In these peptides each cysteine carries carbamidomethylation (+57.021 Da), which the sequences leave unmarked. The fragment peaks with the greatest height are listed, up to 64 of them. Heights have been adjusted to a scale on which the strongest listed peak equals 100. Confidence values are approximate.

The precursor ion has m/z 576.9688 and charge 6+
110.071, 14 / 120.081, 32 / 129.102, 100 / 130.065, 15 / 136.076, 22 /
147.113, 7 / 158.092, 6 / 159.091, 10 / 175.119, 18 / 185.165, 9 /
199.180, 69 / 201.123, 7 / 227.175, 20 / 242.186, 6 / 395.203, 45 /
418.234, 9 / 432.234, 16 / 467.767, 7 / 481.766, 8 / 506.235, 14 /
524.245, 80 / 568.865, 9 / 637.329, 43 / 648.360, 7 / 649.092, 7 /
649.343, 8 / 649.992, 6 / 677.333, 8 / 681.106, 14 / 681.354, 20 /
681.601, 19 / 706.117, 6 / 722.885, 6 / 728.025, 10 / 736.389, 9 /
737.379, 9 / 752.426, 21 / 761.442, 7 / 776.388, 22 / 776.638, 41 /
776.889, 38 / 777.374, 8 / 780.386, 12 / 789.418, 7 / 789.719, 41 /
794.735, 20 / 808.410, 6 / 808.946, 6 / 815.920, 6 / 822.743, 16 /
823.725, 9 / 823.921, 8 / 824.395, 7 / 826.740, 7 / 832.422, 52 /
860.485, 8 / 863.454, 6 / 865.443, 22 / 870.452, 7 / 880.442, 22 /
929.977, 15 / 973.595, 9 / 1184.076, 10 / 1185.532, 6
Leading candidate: IIKPCNHVLSLSFPIRRDDGSWEVIEGYR
Confidence: 90%
Lower-ranked matches: none
PTMs: only the fixed ones; Precursor mass error: -2.3 ppm; Intensity explained: 47%; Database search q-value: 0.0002; Measured neutral mass: 3455.769 Da; Stretches of unproven order: K3-H7, S10-L11, S12-F13, P14-I15, R16-W22, E23-V24, G27-Y28
Marked peaks: 175.119 (y(1)), 395.203 (y(3)), 524.245 (y(4)), 637.329 (y(5)), 865.443 (y(7)), 649.992 (y(16)^3), 728.025 (y(18)^3), 794.735 (y(20)^3), 832.422 (y(21)^3), 227.175 (b(2)), 863.454 (b(7)), 432.234 (b(7)^2), 481.766 (b(8)^2), 860.485 (b(15)^2), 158.092 (y(1)-17), 506.235 (y(4)-18), 199.180 (a(2)), 201.123 (internal LS), 242.186 (internal IK), 110.071 (immonium H), 120.081 (immonium F), 136.076 (immonium Y), 159.091 (immonium W)

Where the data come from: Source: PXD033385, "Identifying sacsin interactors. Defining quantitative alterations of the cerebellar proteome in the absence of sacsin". Species in the dataset: Homo sapiens and Mus musculus. The sample: strain: C57BL/6; material: cerebellum; genotype: Sacs knockout; extract: whole tissue lysate (8 M urea); method: Orbitrap Exploris 480. Protein cleavage by trypsin. Precursor fragmentation: HCD.